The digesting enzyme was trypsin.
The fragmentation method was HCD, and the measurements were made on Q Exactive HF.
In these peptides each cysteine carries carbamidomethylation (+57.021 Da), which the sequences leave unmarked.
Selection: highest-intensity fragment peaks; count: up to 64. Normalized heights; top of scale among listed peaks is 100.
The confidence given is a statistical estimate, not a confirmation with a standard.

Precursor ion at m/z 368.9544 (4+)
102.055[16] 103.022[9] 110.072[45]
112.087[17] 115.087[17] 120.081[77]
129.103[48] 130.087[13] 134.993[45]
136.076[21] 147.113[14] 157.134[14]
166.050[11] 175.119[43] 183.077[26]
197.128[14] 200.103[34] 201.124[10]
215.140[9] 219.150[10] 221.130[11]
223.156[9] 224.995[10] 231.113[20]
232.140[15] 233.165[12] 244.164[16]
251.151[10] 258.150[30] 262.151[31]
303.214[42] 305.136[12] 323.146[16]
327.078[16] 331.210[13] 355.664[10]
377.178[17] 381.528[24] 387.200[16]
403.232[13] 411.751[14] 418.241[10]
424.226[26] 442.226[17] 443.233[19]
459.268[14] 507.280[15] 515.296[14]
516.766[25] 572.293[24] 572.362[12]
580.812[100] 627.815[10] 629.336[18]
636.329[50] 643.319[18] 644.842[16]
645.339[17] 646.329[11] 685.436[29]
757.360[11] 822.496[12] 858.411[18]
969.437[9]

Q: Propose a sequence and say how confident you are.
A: LAQFLRDNPDRK
P(correct): 99%
Alternatives: none close

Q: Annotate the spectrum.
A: 112.087 imm R-NH3; 120.081 imm F; 129.103 y1-H2O; 130.087 y1-NH3; 147.113 y1; 157.134 a2; 258.150 y4 2+; 303.214 y2; 418.241 y3; 442.226 y7-NH3 2+; 443.233 b4-NH3; 507.280 y8 2+; 515.296 y4; 572.293 y9-NH3 2+; 580.812 y9 2+; 629.336 y5; 636.329 y10-NH3 2+; 644.842 y10 2+; 645.339 y10 2+ isotope